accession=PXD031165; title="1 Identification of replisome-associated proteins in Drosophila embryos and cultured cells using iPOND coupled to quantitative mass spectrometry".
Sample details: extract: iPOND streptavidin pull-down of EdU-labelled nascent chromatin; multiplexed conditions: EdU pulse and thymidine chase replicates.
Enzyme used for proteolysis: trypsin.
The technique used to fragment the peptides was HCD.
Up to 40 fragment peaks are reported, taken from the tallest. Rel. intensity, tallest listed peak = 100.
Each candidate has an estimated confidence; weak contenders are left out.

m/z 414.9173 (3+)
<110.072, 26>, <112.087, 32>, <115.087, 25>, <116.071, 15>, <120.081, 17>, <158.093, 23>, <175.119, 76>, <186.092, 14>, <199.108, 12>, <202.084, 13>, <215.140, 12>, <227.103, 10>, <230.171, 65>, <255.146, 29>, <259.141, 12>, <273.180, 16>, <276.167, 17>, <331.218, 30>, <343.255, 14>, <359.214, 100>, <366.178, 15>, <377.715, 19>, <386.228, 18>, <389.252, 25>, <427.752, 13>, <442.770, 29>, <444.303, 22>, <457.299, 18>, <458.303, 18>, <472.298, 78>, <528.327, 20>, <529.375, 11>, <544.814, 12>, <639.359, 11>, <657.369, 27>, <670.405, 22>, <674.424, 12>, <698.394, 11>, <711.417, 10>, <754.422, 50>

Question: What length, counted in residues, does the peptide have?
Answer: 8 residues in total.

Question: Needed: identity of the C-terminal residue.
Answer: The residue is arginine (R).

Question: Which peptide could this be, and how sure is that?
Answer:
  (tmt)-ELPERLTR: high

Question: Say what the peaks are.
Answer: imm. R-NH3 at 112.087, y1-NH3 at 158.093, y1 at 175.119, int(PE-CO) at 199.108, int(LT) at 215.140, int(PE) at 227.103, cleaved tag at 230.171, y2-NH3 at 259.141, y4++ at 273.180, y2 at 276.167, a1 at 331.218, b1 at 359.214, y6-NH3++ at 377.715, y6++ at 386.228, y3 at 389.252, b5++ at 427.752, y7++ at 442.770, a2 at 444.303, b2 at 472.298, y4-NH3 at 528.327, y5-NH3 at 657.369, b4 at 698.394, y6-NH3 at 754.422

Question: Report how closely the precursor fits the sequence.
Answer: The calculated m/z comes out at 414.9171, for an error of +0.5 ppm.

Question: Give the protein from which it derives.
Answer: GEO07594p1 (mRpS17, Q9W199), residues 63 to 70.